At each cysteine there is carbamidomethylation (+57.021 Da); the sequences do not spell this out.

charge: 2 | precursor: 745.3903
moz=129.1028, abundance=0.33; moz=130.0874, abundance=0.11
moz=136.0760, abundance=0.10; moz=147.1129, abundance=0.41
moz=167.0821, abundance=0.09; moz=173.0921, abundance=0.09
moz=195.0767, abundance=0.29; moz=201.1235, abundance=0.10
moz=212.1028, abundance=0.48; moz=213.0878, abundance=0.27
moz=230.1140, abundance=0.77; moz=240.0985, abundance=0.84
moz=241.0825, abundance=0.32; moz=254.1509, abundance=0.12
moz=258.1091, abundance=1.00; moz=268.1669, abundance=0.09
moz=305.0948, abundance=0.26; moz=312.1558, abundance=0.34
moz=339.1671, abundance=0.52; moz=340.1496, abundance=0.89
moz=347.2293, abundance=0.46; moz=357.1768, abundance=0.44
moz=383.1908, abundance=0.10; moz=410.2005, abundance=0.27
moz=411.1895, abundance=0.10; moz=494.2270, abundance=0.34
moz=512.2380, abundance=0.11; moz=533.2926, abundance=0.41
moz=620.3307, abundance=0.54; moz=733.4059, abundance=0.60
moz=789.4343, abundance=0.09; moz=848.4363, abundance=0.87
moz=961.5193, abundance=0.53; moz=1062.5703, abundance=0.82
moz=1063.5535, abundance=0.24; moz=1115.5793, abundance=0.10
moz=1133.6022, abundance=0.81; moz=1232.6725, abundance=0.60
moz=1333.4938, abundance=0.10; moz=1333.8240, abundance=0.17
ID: QEVATLDLSGESIK (0.99)
Molecular formula: C63H108N16O25 | Calculated mass: 1488.7672 Da | Error: -0.7 ppm | Share of listed intensity explained: 79% | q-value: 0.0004 | Residues whose order the peaks leave open: Q1-E2, G10-E11, S12-I13
Annotated peaks: y1-H2O 129.10, y1-NH3 130.09, y1 147.11, AT internal 173.09, LS internal 201.12, a2 230.11, b2-H2O 240.10, b2-NH3 241.08, b2 258.11, b3-H2O 339.17, b3-NH3 340.15, y3 347.23, b3 357.18, b4-H2O 410.20, b4-NH3 411.19, b5-NH3 512.24, y5 533.29, y6 620.33, y7 733.41, y8 848.44, y9 961.52, y10 1062.57, y11 1133.60, y12 1232.67

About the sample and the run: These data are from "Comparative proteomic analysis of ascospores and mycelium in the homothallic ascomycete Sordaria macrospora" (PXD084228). The sample is from Sordaria macrospora. Sample details: genotype: wild type; medium: SWG medium. Proteins were proteolysed with trypsin. Instrument = Q Exactive HF; fragmentation = HCD.